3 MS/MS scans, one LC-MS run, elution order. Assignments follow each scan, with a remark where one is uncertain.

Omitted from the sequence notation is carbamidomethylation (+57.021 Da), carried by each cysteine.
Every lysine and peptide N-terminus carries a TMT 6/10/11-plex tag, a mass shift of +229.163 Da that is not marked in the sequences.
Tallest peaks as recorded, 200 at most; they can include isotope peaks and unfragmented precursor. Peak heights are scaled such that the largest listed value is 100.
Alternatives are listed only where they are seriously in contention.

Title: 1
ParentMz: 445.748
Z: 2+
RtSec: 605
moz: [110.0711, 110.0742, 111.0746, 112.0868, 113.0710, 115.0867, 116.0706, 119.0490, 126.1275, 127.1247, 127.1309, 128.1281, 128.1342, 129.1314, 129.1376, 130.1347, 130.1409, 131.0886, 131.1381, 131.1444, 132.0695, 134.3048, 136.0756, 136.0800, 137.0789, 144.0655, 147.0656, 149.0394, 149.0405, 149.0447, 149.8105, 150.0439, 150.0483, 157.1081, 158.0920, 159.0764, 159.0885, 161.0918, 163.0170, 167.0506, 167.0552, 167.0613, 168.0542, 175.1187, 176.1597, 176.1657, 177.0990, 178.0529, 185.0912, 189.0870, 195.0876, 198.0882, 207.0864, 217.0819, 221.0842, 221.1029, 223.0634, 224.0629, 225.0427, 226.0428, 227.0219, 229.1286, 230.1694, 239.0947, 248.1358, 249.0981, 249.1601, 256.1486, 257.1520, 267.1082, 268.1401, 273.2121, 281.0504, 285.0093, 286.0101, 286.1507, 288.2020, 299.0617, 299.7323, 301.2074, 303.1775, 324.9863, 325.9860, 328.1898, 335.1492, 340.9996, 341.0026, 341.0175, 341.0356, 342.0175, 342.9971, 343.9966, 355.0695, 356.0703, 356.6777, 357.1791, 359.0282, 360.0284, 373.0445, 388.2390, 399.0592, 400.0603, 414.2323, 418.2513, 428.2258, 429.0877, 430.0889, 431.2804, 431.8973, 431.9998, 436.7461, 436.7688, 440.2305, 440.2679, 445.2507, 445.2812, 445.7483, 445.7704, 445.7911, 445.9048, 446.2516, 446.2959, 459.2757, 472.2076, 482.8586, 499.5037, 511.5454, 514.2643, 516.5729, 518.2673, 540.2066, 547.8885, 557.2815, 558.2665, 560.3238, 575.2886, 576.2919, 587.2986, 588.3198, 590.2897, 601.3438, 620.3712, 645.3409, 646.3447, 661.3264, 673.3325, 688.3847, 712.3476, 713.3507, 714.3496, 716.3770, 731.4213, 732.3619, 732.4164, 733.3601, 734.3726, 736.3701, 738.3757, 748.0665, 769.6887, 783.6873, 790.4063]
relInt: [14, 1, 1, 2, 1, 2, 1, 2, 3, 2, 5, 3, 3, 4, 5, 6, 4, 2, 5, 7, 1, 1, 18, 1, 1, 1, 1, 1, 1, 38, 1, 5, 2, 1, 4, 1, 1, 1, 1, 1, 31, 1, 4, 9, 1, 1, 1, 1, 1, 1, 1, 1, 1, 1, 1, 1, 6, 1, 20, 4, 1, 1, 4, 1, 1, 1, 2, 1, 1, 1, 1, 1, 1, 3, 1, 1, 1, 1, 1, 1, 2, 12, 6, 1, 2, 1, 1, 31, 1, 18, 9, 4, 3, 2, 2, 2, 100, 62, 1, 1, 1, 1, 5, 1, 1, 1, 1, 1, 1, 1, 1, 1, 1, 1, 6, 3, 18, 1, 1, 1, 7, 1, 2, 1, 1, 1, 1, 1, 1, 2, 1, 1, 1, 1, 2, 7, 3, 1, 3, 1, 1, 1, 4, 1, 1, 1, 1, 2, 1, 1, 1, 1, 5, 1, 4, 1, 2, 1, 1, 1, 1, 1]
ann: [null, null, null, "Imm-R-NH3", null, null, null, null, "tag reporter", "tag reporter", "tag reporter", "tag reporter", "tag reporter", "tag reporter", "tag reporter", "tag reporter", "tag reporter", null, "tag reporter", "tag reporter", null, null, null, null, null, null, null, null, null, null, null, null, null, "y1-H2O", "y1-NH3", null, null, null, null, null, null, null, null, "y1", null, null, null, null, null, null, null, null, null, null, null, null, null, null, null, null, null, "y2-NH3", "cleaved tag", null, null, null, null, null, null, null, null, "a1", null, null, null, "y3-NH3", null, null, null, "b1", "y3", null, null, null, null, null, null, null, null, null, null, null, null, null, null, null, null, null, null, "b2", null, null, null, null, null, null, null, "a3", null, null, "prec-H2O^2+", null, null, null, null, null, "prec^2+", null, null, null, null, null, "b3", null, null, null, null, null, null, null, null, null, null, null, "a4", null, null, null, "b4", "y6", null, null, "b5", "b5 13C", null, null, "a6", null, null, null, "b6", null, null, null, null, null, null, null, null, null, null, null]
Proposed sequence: ASAEGAR (confidence 0.80); else AASGEAR (confidence 0.10)
More than one peptide fits the precursor and some of the fragments.

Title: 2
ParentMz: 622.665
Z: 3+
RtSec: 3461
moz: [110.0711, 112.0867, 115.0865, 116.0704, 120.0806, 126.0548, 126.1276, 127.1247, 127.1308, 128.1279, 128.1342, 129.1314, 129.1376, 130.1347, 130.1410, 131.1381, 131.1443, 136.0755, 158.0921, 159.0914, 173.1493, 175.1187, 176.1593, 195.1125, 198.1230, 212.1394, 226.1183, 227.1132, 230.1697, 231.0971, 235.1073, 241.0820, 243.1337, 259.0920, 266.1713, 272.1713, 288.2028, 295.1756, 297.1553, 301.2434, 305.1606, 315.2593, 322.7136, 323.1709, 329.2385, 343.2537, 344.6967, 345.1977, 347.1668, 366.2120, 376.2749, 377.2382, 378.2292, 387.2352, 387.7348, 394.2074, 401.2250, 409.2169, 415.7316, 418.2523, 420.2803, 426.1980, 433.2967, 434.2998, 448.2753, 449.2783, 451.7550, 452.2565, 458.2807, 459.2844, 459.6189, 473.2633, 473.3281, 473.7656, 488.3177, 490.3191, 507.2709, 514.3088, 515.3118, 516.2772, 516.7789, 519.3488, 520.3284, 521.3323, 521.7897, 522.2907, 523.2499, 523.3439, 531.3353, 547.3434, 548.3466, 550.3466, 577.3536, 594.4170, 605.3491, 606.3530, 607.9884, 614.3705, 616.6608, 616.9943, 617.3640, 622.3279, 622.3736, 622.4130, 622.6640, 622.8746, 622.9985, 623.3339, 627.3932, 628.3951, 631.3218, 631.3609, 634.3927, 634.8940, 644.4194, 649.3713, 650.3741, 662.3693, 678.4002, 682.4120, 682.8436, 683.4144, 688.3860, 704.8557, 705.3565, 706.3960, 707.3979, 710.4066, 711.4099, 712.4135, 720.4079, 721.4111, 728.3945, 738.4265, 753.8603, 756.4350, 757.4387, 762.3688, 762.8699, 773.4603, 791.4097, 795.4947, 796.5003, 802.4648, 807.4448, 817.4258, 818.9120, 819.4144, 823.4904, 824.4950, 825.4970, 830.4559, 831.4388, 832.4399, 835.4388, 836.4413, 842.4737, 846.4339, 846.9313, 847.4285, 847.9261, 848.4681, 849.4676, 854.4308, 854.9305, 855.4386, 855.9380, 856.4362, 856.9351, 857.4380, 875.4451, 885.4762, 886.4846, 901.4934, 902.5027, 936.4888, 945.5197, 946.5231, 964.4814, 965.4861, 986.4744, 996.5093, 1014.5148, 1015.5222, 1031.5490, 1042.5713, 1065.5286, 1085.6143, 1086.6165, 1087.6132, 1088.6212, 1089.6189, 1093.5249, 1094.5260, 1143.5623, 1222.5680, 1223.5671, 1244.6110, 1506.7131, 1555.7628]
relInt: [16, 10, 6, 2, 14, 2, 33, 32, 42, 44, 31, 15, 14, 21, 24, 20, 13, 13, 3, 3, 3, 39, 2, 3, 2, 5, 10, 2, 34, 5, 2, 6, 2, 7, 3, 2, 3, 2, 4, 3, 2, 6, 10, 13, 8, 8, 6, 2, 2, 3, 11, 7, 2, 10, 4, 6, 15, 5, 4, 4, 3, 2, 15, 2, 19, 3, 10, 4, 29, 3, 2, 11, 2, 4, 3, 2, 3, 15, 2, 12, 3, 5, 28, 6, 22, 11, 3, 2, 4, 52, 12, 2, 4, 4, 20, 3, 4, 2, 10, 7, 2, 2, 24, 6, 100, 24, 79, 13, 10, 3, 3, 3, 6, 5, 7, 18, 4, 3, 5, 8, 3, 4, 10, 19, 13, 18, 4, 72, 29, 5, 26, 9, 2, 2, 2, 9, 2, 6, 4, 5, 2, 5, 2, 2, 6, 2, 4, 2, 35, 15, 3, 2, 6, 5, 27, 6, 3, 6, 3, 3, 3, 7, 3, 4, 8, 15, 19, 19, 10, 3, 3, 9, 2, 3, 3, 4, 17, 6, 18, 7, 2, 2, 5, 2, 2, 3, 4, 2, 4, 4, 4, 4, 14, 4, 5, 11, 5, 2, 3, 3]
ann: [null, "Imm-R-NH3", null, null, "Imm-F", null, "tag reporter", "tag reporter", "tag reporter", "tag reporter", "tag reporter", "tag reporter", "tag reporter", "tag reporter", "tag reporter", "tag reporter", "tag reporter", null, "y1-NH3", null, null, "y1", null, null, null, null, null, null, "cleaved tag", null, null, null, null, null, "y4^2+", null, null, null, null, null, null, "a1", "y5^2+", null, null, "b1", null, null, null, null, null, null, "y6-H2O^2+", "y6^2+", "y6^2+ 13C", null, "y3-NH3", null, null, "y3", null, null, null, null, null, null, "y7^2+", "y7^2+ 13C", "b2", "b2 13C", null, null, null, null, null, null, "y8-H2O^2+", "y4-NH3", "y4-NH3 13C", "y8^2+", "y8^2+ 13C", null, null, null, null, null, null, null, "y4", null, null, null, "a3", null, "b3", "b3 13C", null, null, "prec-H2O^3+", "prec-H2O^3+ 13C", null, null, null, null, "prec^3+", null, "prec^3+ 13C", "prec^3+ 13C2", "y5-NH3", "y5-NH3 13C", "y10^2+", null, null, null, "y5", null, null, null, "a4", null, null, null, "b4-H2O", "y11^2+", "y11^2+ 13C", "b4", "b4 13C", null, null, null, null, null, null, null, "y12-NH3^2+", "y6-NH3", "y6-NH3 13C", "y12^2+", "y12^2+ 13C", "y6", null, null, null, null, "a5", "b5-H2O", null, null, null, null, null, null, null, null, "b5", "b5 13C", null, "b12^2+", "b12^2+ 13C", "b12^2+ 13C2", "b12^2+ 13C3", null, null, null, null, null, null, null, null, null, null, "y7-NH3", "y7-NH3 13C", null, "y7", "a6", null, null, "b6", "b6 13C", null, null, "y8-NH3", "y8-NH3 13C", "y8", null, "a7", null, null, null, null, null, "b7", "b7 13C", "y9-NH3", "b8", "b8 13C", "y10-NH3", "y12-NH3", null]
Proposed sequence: LDFTEEEELLSRR (confidence 0.99)
Looks chimeric with: FAVYLPPQAESGK (3+, m/z 622.36): 376.2749 = y1, 433.2967 = y2, 448.2753 = b2, 520.3284 = y3, 547.3434 = b3, 649.3713 = y4, 710.4066 = b4, 720.4079 = y5, 823.4904 = b5, 848.4681 = y6, 945.5197 = y7, 1042.5713 = y8

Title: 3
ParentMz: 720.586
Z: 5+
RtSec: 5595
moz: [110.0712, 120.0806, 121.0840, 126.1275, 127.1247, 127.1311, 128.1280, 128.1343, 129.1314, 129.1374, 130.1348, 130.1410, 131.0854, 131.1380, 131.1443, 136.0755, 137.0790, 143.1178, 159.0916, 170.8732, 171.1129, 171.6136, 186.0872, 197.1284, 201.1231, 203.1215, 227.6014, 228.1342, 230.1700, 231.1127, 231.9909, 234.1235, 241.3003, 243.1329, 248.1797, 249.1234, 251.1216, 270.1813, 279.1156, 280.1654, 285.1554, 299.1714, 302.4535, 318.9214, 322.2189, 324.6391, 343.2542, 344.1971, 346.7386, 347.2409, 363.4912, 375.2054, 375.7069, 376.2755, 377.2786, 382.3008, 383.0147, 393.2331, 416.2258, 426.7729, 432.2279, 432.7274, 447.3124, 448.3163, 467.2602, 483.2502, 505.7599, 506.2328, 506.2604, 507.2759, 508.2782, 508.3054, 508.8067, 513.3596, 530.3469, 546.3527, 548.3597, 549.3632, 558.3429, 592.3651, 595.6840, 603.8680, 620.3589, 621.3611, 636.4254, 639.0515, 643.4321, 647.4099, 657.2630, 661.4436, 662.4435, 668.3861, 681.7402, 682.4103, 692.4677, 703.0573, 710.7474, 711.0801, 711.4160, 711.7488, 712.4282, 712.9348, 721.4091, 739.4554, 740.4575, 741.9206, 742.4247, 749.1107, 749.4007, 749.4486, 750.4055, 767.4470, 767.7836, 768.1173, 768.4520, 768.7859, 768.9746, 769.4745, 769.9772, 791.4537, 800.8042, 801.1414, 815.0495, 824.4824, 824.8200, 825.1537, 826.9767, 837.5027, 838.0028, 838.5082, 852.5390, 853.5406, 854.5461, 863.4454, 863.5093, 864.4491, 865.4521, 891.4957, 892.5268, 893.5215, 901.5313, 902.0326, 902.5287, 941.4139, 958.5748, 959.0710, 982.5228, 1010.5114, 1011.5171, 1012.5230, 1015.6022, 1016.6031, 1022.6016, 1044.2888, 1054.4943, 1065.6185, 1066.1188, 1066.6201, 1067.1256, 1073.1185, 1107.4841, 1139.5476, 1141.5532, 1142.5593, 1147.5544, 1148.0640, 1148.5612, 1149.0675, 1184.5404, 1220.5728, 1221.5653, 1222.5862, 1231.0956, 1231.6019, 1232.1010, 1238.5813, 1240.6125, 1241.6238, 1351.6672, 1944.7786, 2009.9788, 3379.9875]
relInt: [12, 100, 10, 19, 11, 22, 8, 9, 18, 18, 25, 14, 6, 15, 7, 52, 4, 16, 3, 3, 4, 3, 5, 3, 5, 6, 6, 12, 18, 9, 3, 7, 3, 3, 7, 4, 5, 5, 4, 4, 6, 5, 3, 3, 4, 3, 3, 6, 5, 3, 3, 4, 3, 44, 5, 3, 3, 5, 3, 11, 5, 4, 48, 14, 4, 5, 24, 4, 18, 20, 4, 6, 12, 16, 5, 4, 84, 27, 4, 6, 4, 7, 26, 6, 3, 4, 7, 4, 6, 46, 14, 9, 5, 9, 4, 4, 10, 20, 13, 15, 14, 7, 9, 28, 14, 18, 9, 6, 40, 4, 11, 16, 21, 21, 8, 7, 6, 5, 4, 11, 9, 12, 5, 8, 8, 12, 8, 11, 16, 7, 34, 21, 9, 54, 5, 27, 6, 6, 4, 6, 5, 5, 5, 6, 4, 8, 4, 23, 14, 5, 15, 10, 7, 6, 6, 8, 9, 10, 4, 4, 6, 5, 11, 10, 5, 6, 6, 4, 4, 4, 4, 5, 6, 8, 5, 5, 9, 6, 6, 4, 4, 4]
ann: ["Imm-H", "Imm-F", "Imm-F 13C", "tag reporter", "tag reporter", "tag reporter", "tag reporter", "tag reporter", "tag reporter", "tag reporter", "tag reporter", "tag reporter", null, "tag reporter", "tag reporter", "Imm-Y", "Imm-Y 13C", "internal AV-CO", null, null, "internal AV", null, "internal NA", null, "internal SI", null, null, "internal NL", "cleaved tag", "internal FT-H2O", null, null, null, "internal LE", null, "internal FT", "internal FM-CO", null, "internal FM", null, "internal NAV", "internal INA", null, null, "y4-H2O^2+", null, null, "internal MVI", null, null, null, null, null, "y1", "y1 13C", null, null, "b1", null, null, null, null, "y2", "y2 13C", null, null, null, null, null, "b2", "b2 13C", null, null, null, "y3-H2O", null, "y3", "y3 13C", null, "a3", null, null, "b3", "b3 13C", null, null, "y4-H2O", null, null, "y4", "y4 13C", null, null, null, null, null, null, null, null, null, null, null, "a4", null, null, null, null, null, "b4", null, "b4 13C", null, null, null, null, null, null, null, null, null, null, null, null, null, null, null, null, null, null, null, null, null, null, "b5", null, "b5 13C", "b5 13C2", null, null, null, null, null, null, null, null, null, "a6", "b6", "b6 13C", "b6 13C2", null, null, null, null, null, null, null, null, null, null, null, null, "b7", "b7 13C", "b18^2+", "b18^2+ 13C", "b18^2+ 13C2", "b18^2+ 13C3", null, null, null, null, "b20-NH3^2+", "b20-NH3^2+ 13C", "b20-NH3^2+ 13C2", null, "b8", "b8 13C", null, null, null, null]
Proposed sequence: YNLENFMVINAVAFDHADPSIFTVLTAK (confidence 0.90)

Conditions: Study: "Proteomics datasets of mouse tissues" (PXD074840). The origin of the sample is Mus musculus. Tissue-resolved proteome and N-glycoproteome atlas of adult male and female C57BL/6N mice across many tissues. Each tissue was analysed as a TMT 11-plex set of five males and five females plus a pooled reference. Sample details: strain: C57BL/6N; sex: male and female mixed in TMT set. Digestion protease: trypsin. Mass spectrometer: Orbitrap Exploris 240. Fragmentation method: HCD.